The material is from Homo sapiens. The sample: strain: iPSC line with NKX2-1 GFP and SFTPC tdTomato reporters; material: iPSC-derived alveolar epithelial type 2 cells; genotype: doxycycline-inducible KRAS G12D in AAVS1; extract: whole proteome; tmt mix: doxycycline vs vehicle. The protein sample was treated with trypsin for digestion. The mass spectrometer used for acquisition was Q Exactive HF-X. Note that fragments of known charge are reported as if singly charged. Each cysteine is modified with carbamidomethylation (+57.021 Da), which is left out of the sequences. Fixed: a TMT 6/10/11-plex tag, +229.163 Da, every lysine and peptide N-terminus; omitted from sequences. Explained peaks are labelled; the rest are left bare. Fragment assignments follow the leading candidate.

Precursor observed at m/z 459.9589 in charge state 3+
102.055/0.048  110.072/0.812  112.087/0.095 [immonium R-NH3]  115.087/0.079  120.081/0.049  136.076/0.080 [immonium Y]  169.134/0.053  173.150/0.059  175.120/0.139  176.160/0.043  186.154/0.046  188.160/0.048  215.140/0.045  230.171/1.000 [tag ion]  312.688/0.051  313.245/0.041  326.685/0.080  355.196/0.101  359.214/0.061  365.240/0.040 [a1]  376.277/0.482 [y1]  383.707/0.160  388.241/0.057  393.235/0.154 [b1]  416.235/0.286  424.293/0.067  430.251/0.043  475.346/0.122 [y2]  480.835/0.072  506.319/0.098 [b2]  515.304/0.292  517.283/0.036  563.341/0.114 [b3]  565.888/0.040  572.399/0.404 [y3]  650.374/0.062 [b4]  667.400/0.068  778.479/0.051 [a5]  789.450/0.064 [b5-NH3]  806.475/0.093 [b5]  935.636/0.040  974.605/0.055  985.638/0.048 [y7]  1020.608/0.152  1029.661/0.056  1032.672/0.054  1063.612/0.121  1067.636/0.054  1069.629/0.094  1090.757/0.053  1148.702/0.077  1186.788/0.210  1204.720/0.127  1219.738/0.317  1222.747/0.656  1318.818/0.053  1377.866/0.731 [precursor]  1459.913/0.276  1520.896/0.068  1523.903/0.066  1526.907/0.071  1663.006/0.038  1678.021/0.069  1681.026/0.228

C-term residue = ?
Lysine (K).

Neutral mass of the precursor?
The neutral mass is 1376.855 Da, from (m/z − 1.00728) × 3.

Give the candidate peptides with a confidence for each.
YLGSRPVK
Estimated probability: 99%